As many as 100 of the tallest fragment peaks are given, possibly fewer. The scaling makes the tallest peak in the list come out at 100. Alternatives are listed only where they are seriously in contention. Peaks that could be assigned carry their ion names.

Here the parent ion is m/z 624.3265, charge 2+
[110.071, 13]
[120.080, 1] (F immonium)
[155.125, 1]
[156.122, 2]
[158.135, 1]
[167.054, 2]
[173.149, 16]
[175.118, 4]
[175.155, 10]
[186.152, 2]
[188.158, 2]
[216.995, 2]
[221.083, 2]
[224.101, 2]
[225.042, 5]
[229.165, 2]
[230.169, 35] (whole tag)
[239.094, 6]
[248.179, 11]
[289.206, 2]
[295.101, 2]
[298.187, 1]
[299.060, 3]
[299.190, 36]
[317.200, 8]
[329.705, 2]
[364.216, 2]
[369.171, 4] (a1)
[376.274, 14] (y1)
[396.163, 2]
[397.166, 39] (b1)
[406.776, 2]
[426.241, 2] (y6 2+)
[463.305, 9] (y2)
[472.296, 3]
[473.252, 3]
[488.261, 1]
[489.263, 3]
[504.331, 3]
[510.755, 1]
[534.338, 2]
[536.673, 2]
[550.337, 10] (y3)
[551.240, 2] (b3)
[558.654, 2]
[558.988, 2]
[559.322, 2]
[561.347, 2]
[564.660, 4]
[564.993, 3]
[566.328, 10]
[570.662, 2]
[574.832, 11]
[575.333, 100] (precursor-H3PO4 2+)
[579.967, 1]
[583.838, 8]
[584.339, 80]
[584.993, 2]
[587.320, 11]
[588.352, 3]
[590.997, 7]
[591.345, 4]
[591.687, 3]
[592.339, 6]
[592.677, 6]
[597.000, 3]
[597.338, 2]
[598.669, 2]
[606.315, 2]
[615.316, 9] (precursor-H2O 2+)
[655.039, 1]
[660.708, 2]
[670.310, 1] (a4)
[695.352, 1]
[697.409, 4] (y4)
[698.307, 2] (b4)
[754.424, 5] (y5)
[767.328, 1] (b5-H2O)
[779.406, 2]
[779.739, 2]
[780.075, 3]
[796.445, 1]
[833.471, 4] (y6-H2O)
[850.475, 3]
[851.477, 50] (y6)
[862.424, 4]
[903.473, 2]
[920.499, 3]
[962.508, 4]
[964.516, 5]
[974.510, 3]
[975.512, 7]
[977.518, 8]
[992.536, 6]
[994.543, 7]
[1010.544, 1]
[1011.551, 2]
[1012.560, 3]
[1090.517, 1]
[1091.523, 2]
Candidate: (+229.16)-S(+79.97)PGFSSK(+229.16) (confidence 99%)
PTMs: a TMT 6/10/11-plex tag on the N-terminus, phosphorylation on S1 and a TMT 6/10/11-plex tag on K7 | Monoisotopic mass: 1246.6364 Da | Precursor error: +1.6 ppm | Intensity explained: 42% | Organism: Danio rerio | Precursor neutral mass: 1246.638 Da

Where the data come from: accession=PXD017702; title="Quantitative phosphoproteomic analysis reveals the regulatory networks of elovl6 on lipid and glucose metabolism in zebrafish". Species of origin: Danio rerio. Conditions of this sample: material: liver; extract: IMAC phosphopeptide enrichment; tmt mix: wild type and elovl6 knockout livers. enzyme=trypsin. Peptides were fragmented with HCD and the spectra were recorded on Q Exactive Plus.